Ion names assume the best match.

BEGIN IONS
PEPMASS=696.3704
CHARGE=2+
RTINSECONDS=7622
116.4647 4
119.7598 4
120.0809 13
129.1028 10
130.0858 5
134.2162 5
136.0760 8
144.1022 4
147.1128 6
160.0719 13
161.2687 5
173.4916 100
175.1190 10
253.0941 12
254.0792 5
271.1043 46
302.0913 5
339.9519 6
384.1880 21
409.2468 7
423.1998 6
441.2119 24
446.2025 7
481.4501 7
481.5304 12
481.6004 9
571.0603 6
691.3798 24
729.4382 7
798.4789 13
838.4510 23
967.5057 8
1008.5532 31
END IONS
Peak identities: 147.1128: y1 +K, 409.2468: y3 +YV, 691.3798: y6 +PAN, 838.4510: y7 +F, 1008.5532: y9 +GI, 271.1043: b2 +(fo)-NQ, 384.1880: b3 +I, 441.2119: b4 +G, 129.1028: y1-H2O, 130.0858: y1-NH3, 253.0941: b2-H2O, 254.0792: b2-NH3, 423.1998: b4-H2O, 446.2025: int. PANY, 120.0809: imm(F), 136.0760: imm(Y)
Best hit: (fo)-NQIGIFPANYVK
Posterior probability: 85%
Calculated mass: 1390.7245 Da
Share of listed intensity explained: 53%
Bond coverage: 7 of 11
Organism: Homo sapiens
Precursor neutral mass: 1390.726 Da
Residues the ladder does not order: N1-Q2, P7-N9, Y10-V11

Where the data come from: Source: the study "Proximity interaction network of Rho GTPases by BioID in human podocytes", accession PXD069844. The sample derives from Homo sapiens. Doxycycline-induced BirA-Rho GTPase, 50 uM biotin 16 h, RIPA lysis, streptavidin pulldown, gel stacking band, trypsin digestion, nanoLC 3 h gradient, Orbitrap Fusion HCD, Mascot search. Conditions of this sample: material: immortalized podocytes, streptavidin pulldown; treatment: BioID bait Cdc42; genotype: wild type. Enzymatic digestion was performed using trypsin. Source instrument: Orbitrap Fusion.